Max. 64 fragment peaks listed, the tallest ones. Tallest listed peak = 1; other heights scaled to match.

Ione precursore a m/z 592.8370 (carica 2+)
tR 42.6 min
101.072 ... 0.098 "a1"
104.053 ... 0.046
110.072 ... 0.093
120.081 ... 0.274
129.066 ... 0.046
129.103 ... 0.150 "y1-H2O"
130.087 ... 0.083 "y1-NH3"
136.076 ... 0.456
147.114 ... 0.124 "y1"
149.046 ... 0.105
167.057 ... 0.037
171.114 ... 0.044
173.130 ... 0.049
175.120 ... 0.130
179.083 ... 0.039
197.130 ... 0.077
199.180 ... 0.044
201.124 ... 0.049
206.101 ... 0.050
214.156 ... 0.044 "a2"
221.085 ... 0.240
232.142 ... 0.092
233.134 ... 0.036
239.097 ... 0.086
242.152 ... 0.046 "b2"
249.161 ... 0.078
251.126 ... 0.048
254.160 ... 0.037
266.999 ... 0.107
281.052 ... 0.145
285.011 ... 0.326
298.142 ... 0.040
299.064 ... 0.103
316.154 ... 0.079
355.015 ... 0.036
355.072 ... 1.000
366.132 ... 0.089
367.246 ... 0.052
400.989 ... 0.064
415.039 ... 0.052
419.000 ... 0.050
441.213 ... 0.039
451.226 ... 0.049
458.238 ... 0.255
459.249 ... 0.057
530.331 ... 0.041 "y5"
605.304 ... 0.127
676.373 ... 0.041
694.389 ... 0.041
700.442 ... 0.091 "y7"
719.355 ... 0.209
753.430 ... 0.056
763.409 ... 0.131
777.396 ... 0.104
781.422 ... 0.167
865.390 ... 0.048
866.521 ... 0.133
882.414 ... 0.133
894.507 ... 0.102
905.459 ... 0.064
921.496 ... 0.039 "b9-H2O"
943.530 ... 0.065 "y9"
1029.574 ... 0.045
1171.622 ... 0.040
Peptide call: QLNEGLGNLVK (confidence 90%)
Modifications: none
Monoisotopic mass: 1183.6561 Da
Intensity explained: 11%
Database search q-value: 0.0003
Protein: Acetyl-CoA carboxylase, mitochondrial (HFA1, P32874)
Location: 926-936

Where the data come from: In terms of species, the sample is from Saccharomyces cerevisiae. The sample: material: mitochondria; genotype: fmp40 deletion; method: Orbitrap Exploris 480, DDA positive mode. Proteins were subjected to digestion with trypsin. Acquired with HCD fragmentation.